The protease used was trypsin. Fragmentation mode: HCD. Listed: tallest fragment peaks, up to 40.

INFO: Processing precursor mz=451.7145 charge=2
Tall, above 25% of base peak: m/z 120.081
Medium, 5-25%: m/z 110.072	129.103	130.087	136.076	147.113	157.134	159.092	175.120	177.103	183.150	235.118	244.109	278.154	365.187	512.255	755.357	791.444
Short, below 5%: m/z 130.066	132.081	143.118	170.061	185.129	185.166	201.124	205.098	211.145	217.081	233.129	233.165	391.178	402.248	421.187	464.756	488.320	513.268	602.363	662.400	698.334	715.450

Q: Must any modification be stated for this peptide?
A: No, none.

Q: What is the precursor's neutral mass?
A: The m/z less the proton mass (1.00728), all multiplied by 2, is 901.414 Da.

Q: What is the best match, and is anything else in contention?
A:
* FGWFSMK (confident, 99%)

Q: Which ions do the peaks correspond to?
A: 120.08: immonium F, 159.09: immonium W, 147.11: y1, 755.36: y6, 129.10: y1-H2O, 365.19: y3, 512.26: y4, 177.10: a2, 244.11: internal GW, 130.09: y1-NH3, 278.15: y2, 698.33: y5, 205.10: b2, 391.18: b3, 421.19: internal WFS

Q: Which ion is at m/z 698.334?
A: m/z 698.334 is identified as y5, representing the last 5 residues (WFSMK), charge 1+.